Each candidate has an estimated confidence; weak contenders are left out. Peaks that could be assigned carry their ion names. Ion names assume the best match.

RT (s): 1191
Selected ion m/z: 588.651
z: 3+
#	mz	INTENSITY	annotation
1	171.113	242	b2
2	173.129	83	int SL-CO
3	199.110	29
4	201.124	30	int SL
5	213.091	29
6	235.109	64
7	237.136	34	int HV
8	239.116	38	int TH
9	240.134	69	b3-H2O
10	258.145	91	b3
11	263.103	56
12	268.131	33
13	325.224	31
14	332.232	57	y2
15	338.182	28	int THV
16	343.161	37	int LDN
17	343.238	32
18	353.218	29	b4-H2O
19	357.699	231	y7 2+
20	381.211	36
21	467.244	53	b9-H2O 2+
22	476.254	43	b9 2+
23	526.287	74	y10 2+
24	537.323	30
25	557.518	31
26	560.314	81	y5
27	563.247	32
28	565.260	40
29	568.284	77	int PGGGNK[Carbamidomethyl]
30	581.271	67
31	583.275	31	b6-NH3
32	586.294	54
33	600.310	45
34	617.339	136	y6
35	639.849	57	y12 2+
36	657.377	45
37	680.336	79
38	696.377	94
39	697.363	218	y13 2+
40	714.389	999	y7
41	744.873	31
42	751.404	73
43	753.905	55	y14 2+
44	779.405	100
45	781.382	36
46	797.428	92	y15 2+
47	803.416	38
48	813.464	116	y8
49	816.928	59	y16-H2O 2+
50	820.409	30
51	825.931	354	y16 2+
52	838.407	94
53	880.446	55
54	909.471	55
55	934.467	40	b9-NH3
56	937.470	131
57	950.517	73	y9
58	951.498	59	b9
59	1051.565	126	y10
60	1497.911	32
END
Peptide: IGSLDNITHVPGGGNK[Carbamidomethyl]K
Match confidence: medium, 65%
Close rivals: IGSLDNITHVPGGGNKK[Carbamidomethyl] [very low, 5%]

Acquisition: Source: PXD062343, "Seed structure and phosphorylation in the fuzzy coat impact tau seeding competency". The sample derives from Homo sapiens. Proteins were cut into peptides with trypsin. MS/MS on Orbitrap Exploris 480, fragmentation by HCD.